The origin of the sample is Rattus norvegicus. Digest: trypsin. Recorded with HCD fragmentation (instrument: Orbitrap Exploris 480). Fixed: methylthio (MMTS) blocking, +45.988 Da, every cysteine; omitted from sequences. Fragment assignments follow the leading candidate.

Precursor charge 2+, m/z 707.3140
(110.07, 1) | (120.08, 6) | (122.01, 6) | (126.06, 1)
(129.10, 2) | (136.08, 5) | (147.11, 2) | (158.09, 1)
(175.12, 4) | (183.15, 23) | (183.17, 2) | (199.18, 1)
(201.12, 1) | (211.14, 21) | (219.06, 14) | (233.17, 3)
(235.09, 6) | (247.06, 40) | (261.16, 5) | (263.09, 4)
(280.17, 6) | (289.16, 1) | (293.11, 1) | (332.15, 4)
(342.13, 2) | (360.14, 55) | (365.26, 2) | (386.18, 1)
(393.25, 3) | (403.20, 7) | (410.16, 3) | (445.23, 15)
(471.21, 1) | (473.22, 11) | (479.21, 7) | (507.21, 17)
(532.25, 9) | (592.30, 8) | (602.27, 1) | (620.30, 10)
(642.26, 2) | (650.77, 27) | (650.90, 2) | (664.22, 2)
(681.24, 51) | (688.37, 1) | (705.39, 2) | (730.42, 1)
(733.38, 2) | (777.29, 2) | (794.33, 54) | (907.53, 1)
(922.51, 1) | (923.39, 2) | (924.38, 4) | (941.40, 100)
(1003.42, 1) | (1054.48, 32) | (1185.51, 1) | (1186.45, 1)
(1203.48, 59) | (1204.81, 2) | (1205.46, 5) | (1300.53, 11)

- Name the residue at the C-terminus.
  Arginine [R].

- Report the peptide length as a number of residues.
  Its length is 11 residues.

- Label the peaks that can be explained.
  {"y7": 941.40, "y9": 1203.48, "b3": 360.14, "y6": 794.33, "y5": 681.24, "int(PC)": 247.06, "y8": 1054.48, "y10++": 650.77, "a2": 183.15, "b2": 211.14, "int(PCIF)": 507.21, "a4": 445.23, "int(PC-CO)": 219.06, "b4": 473.22, "y10": 1300.53, "b5": 620.30, "y4": 532.25, "a5": 592.30, "y3": 403.20, "int(CI-CO)": 235.09, "imm(F)": 120.08, "int(IF)": 261.16, "int(CI)": 263.09, "y1": 175.12, "a3": 332.15, "int(IF-CO)": 233.17, "int(CIF)": 410.16, "y10-NH3++": 642.26, "y5-NH3": 664.22, "y7-H2O": 923.39, "b6": 733.38, "b3-H2O": 342.13, "y3-NH3": 386.18, "y9-NH3": 1186.45, "y2": 289.16, "y7++": 471.21, "y1-NH3": 158.09}

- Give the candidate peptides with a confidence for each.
  LPCIFICENNR (prob. 99%)

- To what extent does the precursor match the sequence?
  From the calculated m/z, 707.3109, an error of +4.3 ppm follows.